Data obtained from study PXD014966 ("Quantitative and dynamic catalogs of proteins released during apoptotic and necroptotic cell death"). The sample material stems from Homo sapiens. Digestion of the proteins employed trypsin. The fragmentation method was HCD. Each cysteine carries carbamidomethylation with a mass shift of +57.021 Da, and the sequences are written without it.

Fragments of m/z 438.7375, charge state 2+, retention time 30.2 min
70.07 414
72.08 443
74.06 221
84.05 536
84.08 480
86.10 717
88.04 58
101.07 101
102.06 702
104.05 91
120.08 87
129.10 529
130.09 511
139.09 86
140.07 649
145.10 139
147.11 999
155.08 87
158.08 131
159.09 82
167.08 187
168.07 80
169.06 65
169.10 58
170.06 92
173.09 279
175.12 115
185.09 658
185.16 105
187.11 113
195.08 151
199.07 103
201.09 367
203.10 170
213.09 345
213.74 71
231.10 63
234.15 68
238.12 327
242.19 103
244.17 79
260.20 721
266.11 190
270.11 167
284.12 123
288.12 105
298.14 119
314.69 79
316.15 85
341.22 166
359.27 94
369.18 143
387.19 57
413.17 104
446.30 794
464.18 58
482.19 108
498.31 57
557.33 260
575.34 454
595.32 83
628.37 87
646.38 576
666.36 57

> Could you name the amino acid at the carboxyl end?
K, lysine.

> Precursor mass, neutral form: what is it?
Neutral mass: 875.460 Da; formula: (m/z − 1.00728) × 2.

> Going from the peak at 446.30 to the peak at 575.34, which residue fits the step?
Peak-to-peak difference 129.04; matches glutamate (E), residue mass 129.04.

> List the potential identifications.
ETAESVLK
Conf.: 99%

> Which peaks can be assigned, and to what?
- imm(V), 72.08
- imm(T), 74.06
- imm(E-H2O), 84.05
- imm(K-NH3), 84.08
- imm(L/I), 86.10
- a1, 102.06
- y1-H2O, 129.10
- y1-NH3, 130.09
- int TA-CO, 145.10
- y1, 147.11
- int TA-H2O, 155.08
- int SV-H2O, 169.10
- int TA, 173.09
- int SV, 187.11
- int AE, 201.09
- a2, 203.10
- b2-H2O, 213.09
- b2, 231.10
- y2-H2O, 242.19
- y2, 260.20
- int AES-H2O, 270.11
- b3-H2O, 284.12
- int AES, 288.12
- int ESV-H2O, 298.14
- y6-H2O(2+), 314.69
- int ESV, 316.15
- y3, 359.27
- int AESV, 387.19
- b4-H2O, 413.17
- y4, 446.30
- y5-H2O, 557.33
- y5, 575.34
- y6-H2O, 628.37
- y6, 646.38

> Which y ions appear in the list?
y1, y2, y3, y4, y5 and y6.